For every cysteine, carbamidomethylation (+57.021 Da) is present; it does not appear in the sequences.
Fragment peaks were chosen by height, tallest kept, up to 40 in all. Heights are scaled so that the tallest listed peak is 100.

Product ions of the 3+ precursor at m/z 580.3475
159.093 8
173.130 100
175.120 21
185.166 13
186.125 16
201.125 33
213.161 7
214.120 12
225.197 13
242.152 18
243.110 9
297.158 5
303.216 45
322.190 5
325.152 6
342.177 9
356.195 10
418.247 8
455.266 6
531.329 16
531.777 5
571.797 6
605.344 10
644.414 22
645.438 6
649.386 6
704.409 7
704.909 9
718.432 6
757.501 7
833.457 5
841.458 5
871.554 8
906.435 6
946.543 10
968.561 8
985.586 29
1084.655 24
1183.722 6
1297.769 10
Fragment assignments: 173.13 [a2]; 303.22 [y2]; 201.13 [b2]; 985.59 [y8]; 1084.66 [y9]; 644.41 [y5]; 175.12 [y1]; 242.15 [int IQ]; 186.13 [int NV-28]; 531.33 [y4]; 214.12 [int NV]; 356.20 [int IQN]; 1297.77 [y11]; 704.91 [y12-17^2]; 243.11 [int QN]; 342.18 [int QNV]; 968.56 [y8-17]; 418.25 [y3]; 757.50 [y6]; 704.41 [y12-18^2]; 455.27 [int IQNV]; 1183.72 [y10]; 649.39 [y11^2]
Call: SIIQNVVNNLIIDKR (0.99)
Elemental formula: C76H135N23O23
Monoisotopic mass: 1738.0101 Da
Mass error: +6.1 ppm
Share of listed intensity explained: 77%
Bonds covered: 11 of 14
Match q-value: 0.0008
Measured neutral mass: 1738.021 Da
Termini: one end was not made by the enzyme
Order not fixed by the main ion series: S1-I2, I3-Q4

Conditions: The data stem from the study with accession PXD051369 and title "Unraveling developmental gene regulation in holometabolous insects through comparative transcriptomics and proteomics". The sample material stems from Bombyx mori. The sample: material: whole animal; time: egg, freshly laid (white); stage: egg. The sample was digested using trypsin. Which instrument and fragmentation? Orbitrap Exploris 480 and HCD.